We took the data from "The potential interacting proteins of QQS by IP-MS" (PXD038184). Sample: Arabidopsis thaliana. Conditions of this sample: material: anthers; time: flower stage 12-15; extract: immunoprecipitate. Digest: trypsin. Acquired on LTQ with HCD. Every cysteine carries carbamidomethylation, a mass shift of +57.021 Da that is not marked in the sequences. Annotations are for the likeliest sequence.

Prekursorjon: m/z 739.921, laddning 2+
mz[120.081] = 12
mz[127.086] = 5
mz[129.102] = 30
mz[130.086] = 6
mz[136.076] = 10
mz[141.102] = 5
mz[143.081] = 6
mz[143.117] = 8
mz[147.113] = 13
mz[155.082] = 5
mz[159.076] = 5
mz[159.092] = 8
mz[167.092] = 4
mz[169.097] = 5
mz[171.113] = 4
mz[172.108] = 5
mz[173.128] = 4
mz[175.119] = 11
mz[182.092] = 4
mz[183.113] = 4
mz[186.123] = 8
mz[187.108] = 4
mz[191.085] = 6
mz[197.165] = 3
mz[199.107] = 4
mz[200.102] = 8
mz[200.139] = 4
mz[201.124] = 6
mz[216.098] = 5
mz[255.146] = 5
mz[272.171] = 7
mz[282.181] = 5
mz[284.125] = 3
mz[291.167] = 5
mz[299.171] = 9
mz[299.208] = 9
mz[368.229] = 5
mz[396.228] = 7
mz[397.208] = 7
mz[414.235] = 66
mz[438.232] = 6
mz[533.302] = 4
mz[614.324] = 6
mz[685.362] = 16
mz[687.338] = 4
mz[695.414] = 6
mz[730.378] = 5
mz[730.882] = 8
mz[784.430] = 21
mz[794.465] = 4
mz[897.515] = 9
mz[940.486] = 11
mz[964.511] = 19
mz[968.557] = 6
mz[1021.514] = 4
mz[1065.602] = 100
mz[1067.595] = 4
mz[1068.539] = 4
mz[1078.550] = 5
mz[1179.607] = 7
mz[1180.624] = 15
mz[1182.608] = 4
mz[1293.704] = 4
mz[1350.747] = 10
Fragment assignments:
mz,ion
175.12,y1 +R
272.17,y2 +P
614.32,y6
685.36,y7 +A
784.43,y8 +V
897.52,y9 +L
968.56,y10 +A
1180.62,y12 +DP
1293.70,y13 +L
1350.75,y14 +G
186.12,b2 +KG
299.21,b3 +L
414.24,b4 +D
695.41,b7 +PAL
794.47,b8 +V
1065.60,b11 +AAE
533.30,b11(2+)
255.15,y2-NH3
169.10,b2-NH3
282.18,b3-NH3
396.23,b4-H2O
397.21,b4-NH3
143.08,int AA
143.12,int GL-CO
171.11,int GL
284.13,int DPA
Rank 1: KGLDPALVAAEAAPR [0.99]
PTMs: none
Intensity explained: 58%
Cleavages seen: 12 of 14
Observed mass: 1477.827 Da
Order taken from the database: A10-E11
Probable co-eluting peptide: QAVTNPTNTIFGSK (2+), giving y1 147.11, b2 200.10, y3 291.17, b3 299.17, y4 438.23, y9 964.51, y10 1078.55